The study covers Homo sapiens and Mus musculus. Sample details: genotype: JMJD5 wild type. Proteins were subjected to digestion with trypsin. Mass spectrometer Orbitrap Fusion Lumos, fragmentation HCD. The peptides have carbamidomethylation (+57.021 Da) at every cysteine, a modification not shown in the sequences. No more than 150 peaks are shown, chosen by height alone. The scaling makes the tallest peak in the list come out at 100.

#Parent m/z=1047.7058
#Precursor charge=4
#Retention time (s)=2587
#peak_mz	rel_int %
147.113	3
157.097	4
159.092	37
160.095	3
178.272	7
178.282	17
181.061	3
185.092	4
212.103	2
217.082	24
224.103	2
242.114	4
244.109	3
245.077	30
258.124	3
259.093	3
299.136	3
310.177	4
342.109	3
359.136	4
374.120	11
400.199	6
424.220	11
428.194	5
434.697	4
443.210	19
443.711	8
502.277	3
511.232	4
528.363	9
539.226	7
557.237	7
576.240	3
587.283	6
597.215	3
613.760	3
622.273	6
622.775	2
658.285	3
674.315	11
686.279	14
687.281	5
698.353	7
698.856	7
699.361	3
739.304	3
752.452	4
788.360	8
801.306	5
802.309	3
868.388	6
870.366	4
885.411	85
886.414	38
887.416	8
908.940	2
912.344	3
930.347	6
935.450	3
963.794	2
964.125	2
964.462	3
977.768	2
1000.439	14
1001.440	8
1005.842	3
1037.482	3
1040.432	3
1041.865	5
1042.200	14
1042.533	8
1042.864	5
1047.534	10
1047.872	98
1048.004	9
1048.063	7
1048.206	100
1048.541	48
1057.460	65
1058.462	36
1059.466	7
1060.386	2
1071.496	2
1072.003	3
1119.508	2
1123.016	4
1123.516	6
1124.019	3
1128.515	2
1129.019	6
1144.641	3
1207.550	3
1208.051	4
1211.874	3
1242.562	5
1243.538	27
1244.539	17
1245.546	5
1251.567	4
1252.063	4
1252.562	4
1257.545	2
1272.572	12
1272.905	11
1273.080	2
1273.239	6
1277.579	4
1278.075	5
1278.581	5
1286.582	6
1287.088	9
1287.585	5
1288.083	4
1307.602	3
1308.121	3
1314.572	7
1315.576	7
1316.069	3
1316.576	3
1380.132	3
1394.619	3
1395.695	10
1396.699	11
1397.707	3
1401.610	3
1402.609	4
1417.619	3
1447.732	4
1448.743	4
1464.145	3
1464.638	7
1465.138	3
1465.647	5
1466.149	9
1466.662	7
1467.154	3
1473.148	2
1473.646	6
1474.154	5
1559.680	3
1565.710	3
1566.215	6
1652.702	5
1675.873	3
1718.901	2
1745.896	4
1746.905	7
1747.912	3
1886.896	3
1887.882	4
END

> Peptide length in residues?
The peptide is 37 residues long.

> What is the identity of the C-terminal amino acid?
Lysine, K.

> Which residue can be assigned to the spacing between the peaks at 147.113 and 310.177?
Observed difference: 163.064. Matching residue: tyrosine (Y). Residue mass: 163.063.

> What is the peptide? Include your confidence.
DEEPSGWEEPSPQSISRKMDIDDGTSAWGDPNSYNYK
P(correct): 0.99

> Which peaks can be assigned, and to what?
147.11 y1 | 310.18 y2 | 424.22 y3 | 587.28 y4 | 674.32 y5 | 788.36 y6 | 885.41 y7 | 443.21 y7++ | 1000.44 y8 | 1057.46 y9 | 1243.54 y10 | 622.27 y10++ | 1314.57 y11 | 1401.61 y12 | 1559.68 y14 | 245.08 b2 | 374.12 b3 | 801.31 b7 | 930.35 b8 | 1473.15 b27++ | 868.39 y7-NH3 | 434.70 y7-NH3++ | 1040.43 y9-NH3 | 613.76 y10-NH3++ | 597.22 b6-H2O | 912.34 b8-H2O | 1464.15 b27-H2O++ | 1464.64 b27-NH3++ | 217.08 a2 | 157.10 internal-PS-CO | 185.09 internal-PS | 212.10 internal-PN | 224.10 internal-PSG-H2O | 242.11 internal-PSG | 244.11 internal-GW | 258.12 internal-AW | 259.09 internal-EE | 299.14 internal-PNS | 359.14 internal-WGD | 428.19 internal-PSGW | 557.24 internal-PSGWE | 576.24 internal-PNSYN | 686.28 internal-PSGWEE | 739.30 internal-PNSYNY | 159.09 imm(W) | 160.10 imm(W) isotope | 443.71 y7++ isotope | 622.78 y10++ isotope | 687.28 internal-PSGWEE isotope | 802.31 b7 isotope | 886.41 y7 isotope | 887.42 y7 2nd isotope | 1001.44 y8 isotope | 1058.46 y9 isotope | 1059.47 y9 2nd isotope | 1244.54 y10 isotope | 1245.55 y10 2nd isotope | 1315.58 y11 isotope | 1316.58 y11 2nd isotope | 1402.61 y12 isotope | 1465.14 b27-NH3++ isotope | 1465.65 b27-NH3++ 2nd isotope | 1466.15 b27-NH3++ 3rd isotope | 1473.65 b27++ isotope | 1474.15 b27++ 2nd isotope

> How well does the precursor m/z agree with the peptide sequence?
The theoretical m/z is 1047.7066, which gives an error of -0.8 ppm.

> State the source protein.
Trinucleotide repeat-containing gene 6B protein (TNRC6B, Q9UPQ9, Homo sapiens), residues 869 to 905.

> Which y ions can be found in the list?
y1, y2, y3, y4, y5, y6, y7, y8, y9, y10, y11, y12 and y14.

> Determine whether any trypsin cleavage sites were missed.
Uncut after R17 and K18; total 2.